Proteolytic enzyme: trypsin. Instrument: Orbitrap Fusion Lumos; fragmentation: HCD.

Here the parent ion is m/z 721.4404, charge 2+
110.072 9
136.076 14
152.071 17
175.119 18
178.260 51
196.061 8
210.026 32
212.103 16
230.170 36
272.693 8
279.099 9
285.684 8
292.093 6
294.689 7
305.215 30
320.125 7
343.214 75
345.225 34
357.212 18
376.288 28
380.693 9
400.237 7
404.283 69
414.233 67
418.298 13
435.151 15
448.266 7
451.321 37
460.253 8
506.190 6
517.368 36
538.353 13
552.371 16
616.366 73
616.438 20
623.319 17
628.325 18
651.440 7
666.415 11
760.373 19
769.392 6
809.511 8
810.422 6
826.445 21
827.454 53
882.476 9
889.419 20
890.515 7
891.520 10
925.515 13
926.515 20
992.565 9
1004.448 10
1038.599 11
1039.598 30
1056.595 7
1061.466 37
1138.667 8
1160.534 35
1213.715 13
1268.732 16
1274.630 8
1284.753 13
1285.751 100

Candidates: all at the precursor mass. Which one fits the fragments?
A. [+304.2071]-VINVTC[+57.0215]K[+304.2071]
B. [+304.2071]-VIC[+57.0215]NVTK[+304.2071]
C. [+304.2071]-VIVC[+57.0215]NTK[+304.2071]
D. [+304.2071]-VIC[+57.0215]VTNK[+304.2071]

C fits best.

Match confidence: 0.99
Fragment ions: y1 (451.32); y2 (552.37); y3 (666.42); y4 (826.45); y5 (925.52); y6 (1038.60); b1 (404.28); b2 (517.37); b3 (616.44); b5 (890.52); a1 (376.29); tag ion (305.22)